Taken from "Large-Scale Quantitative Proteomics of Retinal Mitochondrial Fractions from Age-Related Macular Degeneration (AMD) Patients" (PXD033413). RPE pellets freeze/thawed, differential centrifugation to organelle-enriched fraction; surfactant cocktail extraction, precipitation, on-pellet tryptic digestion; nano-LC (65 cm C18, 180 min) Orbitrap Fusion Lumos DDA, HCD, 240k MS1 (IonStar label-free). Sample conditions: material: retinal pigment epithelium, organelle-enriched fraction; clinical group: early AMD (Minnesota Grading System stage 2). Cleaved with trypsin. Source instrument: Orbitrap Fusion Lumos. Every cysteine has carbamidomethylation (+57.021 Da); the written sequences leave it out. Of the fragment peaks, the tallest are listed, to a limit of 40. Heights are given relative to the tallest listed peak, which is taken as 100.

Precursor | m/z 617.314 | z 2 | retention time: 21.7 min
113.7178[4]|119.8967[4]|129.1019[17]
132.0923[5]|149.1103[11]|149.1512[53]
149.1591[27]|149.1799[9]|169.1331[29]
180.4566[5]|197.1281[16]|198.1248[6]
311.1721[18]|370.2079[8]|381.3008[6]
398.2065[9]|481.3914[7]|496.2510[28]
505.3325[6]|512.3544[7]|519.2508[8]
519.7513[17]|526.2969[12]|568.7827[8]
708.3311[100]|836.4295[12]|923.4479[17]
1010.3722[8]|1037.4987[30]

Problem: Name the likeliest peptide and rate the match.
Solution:
1) PVNSKPDSAYR - 0.99

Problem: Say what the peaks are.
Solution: 496.2510: y4 | 708.3311: y6 | 836.4295: y7 | 923.4479: y8 | 1037.4987: y9 | 519.2508: y9++ | 568.7827: y10++ | 197.1281: b2 | 311.1721: b3 | 398.2065: b4 | 526.2969: b5 | 169.1331: a2 | 370.2079: a4

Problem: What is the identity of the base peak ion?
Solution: The identity of the m/z 708.3311 peak is y6: the last 6 residues (PDSAYR), charge 1+.

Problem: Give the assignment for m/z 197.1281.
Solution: Ion b2 is the peak at m/z 197.1281: the first 2 residues (PV), charge 1+.

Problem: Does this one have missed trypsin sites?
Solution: None.